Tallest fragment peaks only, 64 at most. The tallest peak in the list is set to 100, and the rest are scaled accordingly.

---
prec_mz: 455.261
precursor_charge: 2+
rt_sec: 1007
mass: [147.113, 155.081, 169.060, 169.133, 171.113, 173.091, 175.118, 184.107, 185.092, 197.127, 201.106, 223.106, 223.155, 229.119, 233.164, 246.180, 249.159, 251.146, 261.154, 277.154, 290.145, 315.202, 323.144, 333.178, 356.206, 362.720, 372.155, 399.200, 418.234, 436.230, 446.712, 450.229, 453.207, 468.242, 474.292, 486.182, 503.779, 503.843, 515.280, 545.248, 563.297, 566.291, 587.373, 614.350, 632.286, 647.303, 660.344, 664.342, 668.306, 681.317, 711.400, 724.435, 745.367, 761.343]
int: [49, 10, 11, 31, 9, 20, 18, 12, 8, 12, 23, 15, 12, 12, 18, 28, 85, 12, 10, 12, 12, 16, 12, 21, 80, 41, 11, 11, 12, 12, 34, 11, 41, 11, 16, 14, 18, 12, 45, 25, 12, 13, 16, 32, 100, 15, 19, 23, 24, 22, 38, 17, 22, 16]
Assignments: 147.113: y1+, 169.060: b2-NH3+, 246.180: y2+, 323.144: b3+, 362.720: y6++, 418.234: y7-NH3++, 436.230: b4+, 474.292: y4+, 587.373: y5+, 647.303: b6-NH3+, 664.342: b6+, 724.435: y6+
Top hit: GQHIVEVK
Estimated confidence: 0.98
Modifications: none | Elemental formula: C40H68N12O12 | Calculated mass: 908.5080 Da | Bonds covered: 5 of 7 | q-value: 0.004 | Precursor neutral mass: 908.507 Da | Residues the ladder does not order: G1-Q2, V5-E6

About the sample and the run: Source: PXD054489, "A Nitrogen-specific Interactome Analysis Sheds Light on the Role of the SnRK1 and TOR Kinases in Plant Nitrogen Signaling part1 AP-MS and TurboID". Organism: Arabidopsis thaliana. Conditions of this sample: strain: PSB-D cell culture; material: cell suspension culture cells. Digestion was done with trypsin. The spectra were recorded on Q Exactive.